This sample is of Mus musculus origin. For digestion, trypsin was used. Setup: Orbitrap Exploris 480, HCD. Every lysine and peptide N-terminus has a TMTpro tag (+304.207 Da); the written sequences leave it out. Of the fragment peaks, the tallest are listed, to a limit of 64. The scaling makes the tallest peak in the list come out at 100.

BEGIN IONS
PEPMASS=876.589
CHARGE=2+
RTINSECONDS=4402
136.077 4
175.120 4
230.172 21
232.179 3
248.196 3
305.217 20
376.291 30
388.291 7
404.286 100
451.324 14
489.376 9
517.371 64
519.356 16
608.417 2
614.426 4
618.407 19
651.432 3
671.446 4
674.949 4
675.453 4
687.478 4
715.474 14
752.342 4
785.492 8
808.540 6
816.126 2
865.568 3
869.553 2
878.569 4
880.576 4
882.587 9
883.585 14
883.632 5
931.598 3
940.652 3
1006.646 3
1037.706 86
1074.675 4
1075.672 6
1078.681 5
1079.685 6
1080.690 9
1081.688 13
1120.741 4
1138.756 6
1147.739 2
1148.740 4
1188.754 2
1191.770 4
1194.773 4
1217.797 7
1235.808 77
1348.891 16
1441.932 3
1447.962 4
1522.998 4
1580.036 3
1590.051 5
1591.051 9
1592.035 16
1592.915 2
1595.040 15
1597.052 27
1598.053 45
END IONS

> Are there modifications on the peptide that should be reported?
No modifications to list.

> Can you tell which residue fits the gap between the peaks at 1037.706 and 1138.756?
gap=101.050; residue=threonine (T); residue mass=101.048

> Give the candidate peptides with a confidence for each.
VIPTPGKK
Certainty: 0.99

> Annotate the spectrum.
451.324 y1 | 883.632 y2 | 940.652 y3 | 1037.706 y4 | 519.356 y4^2 | 1138.756 y5 | 1235.808 y6 | 618.407 y6^2 | 1348.891 y7 | 674.949 y7^2 | 404.286 b1 | 517.371 b2 | 614.426 b3 | 715.474 b4 | 869.553 b6 | 651.432 b7^2 | 1120.741 y5-18 | 1217.797 y6-18 | 376.291 a1 | 489.376 a2 | 687.478 a4 | 785.492 internal PTPGK | 305.217 whole tag | 675.453 y7^2+i

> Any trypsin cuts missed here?
1; cleavage was missed after K7.

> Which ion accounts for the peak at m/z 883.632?
The peak at m/z 883.632 is assigned to y2, which represents the last 2 residues (KK), charge 1+.